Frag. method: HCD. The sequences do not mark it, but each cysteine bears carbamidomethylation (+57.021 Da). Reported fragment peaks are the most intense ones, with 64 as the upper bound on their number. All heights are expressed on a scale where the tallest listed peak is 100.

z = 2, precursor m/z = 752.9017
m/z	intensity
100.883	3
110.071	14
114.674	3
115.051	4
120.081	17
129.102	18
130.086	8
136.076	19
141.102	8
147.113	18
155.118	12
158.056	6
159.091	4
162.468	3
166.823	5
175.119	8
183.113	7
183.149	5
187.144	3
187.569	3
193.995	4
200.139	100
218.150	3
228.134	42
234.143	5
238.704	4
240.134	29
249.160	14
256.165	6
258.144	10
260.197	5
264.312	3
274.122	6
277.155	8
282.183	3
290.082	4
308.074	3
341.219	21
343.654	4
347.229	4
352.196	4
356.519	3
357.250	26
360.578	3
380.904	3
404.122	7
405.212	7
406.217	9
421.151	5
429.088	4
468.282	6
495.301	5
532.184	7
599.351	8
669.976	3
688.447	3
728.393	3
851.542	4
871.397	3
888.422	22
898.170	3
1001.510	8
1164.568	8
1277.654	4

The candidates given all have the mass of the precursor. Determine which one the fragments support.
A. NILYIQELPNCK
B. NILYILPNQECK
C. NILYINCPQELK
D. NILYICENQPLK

Option: D; peptide: NILYICENQPLK.

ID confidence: 99%
Ions assigned: 129.102 y1-H2O; 130.086 y1-NH3; 136.076 imm(Y); 147.113 y1; 200.139 a2; 228.134 b2; 249.160 int. LY-CO; 260.197 y2; 274.122 int. IC; 277.155 int. LY; 290.082 int. CE; 341.219 b3; 357.250 y3; 404.122 int. CEN; 468.282 y4-NH3; 532.184 int. CENQ; 599.351 y5; 728.393 y6; 871.397 y7-NH3; 888.422 y7; 1001.510 y8; 1164.568 y9; 1277.654 y10